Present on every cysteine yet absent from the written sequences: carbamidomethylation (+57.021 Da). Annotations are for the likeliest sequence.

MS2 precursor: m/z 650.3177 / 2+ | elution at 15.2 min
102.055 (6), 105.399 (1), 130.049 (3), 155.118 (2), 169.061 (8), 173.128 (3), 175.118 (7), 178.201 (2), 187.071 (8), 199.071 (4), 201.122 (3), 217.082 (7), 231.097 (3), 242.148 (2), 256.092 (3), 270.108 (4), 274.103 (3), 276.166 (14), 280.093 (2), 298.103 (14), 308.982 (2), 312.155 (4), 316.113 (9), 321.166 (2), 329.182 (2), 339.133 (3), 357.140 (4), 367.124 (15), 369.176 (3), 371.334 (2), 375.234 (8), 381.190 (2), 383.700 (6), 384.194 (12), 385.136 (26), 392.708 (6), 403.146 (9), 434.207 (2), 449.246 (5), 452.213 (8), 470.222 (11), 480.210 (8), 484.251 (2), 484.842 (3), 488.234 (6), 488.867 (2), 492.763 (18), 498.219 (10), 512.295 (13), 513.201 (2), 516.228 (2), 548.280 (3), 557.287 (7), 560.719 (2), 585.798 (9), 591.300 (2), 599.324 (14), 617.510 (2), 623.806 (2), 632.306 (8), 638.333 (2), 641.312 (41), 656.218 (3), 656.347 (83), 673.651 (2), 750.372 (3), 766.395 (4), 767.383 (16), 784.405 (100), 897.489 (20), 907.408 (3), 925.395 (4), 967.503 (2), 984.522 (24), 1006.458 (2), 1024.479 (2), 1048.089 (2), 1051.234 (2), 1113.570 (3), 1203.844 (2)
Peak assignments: 175.118 [y1] | 276.166 [y2] | 375.234 [y3] | 512.295 [y4] | 599.324 [y5] | 656.347 [y6] | 784.405 [y7] | 392.708 [y7++] | 897.489 [y8] | 449.246 [y8++] | 984.522 [y9] | 492.763 [y9++] | 1113.570 [y10] | 557.287 [y10++] | 585.798 [y11++] | 187.071 [b2] | 316.113 [b3] | 403.146 [b4] | 516.228 [b5] | 925.395 [b9] | 1024.479 [b10] | 638.333 [y6-H2O] | 766.395 [y7-H2O] | 767.383 [y7-NH3] | 383.700 [y7-H2O++] | 384.194 [y7-NH3++] | 967.503 [y9-NH3] | 484.251 [y9-NH3++] | 548.280 [y10-H2O++] | 169.061 [b2-H2O] | 298.103 [b3-H2O] | 385.136 [b4-H2O] | 498.219 [b5-H2O] | 1006.458 [b10-H2O] | 102.055 [a1] | 488.234 [a5] | 641.312 [precursor-H2O++] | 173.128 [SI-CO internal] | 199.071 [ES-H2O internal] | 201.122 [SI internal] | 217.082 [ES internal] | 242.148 [IQ internal] | 256.092 [GES-H2O internal] | 274.103 [GES internal] | 329.182 [SIQ internal] | 381.190 [GSHV internal]
Peptide candidates:
- EGESIQGSHVTR: 99%
Modified residues: none | Monoisotopic mass: 1298.6215 Da | Residues the ladder does not order: none

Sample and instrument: Sample conditions: run type: standard. These are HCD spectra. Sample: chemically synthesised peptides.